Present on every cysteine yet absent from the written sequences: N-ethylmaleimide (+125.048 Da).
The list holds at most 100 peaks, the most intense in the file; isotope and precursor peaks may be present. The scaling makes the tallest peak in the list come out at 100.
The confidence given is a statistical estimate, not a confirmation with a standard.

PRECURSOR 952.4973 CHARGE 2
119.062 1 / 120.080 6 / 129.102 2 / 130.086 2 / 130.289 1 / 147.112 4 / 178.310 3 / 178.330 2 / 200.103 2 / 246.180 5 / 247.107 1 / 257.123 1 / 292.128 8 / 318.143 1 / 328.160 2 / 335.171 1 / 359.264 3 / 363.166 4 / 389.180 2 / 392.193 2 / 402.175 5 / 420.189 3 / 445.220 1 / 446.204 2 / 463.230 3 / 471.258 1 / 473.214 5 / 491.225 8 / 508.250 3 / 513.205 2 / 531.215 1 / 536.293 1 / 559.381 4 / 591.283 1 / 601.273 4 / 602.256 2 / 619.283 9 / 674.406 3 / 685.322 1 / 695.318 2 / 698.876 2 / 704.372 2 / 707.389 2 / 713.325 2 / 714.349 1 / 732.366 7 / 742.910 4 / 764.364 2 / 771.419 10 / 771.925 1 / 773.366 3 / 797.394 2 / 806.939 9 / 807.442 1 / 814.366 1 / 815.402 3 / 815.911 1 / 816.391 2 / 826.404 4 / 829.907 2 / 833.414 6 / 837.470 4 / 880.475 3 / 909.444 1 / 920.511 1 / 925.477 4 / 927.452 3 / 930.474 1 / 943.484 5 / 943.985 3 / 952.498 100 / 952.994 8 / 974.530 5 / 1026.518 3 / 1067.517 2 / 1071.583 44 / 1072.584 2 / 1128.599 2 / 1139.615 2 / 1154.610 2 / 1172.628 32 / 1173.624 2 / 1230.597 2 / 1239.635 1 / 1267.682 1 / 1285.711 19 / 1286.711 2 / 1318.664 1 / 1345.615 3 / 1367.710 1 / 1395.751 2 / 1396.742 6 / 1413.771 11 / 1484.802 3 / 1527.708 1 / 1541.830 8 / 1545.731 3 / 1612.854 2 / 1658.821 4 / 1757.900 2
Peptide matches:
1. SGFAGAQITPHYDSLLVK, probability 99%
Calculated monoisotopic mass: 1902.9840 Da
Mass error: -2.1 ppm
Explained intensity: 89%
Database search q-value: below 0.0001
Precursor neutral mass: 1902.980 Da
Termini: one end was not made by the enzyme
Order not fixed by the main ion series: S1-G2, S14-L15
Annotation: 120.080 -> F immonium, 129.102 -> y1-H2O, 130.086 -> y1-NH3, 147.112 -> y1, 200.103 -> int. AQ, 246.180 -> y2, 257.123 -> int. GAQ, 292.128 -> b3, 328.160 -> int. AGAQ, 335.171 -> a4, 359.264 -> y3, 363.166 -> b4, 392.193 -> a5, 402.175 -> b5-H2O, 420.189 -> b5, 463.230 -> a6, 473.214 -> b6-H2O, 491.225 -> b6, 513.205 -> int. PHYD, 536.293 -> y9 2+, 559.381 -> y5, 601.273 -> b7-H2O, 602.256 -> b7-NH3, 619.283 -> b7, 674.406 -> y6, 698.876 -> y12-NH3 2+, 704.372 -> a8, 707.389 -> y12 2+, 713.325 -> int. PHYDSL, 714.349 -> b8-H2O, 732.366 -> b8, 742.910 -> y13 2+, 764.364 -> b15-H2O 2+, 771.419 -> y14 2+, 771.925 -> y14 2+ isotope, 773.366 -> b15 2+, 806.939 -> y15 2+, 807.442 -> y15 2+ isotope, 815.402 -> b9-H2O, 816.391 -> b9-NH3, 829.907 -> b16 2+, 833.414 -> b9, 837.470 -> y7, 880.475 -> y16 2+, 930.474 -> b10, 943.484 -> precursor-H2O 2+, 943.985 -> precursor-H2O 2+ isotope, 952.498 -> precursor 2+, 952.994 -> precursor 2+ isotope, 974.530 -> y8, 1067.517 -> b11, 1071.583 -> y9, 1072.584 -> y9 isotope, 1154.610 -> y10-H2O, 1172.628 -> y10, 1173.624 -> y10 isotope, 1230.597 -> b12, 1285.711 -> y11, 1286.711 -> y11 isotope, 1345.615 -> b13, 1395.751 -> y12-H2O, 1396.742 -> y12-NH3, 1413.771 -> y12, 1484.802 -> y13, 1527.708 -> b15-H2O, 1541.830 -> y14, 1545.731 -> b15, 1612.854 -> y15, 1658.821 -> b16, 1757.900 -> b17

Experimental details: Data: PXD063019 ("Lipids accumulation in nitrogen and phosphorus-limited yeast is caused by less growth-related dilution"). The study covers Yarrowia lipolytica and Rhodotorula toruloides. The sample: strain: IFO0880; material: cells; method: label-free data-dependent acquisition, Orbitrap Fusion Lumos. enzyme=trypsin. Fragmentation used: HCD.